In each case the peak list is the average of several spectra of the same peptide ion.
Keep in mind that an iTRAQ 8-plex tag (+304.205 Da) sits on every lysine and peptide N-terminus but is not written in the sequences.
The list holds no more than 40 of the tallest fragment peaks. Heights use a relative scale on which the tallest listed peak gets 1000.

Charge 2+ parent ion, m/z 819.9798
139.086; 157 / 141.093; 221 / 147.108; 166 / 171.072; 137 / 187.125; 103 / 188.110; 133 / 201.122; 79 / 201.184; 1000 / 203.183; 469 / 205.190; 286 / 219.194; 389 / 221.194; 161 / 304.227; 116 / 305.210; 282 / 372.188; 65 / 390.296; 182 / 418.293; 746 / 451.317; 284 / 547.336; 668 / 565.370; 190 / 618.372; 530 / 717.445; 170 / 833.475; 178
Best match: IEAVDLENK
Certainty: very strong, 99%
Elemental formula: C58[13C]14H123N17[15N]2O23; Calculated mass: 1637.9450 Da; Bonds covered: 6 of 8; Source protein: MLP-like protein 423 (MLP423, Q93VR4); Taxon: Arabidopsis thaliana; Order taken from the database: D5-E7
Interpreted peaks: 305.210 [intact tag]; 390.296 [a1]; 418.293 [b1]; 451.317 [y1]; 547.336 [b2]; 565.370 [y2]; 618.372 [b3]; 717.445 [b4]

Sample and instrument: The sample analysed here came from Arabidopsis thaliana. Precursors were fragmented using HCD.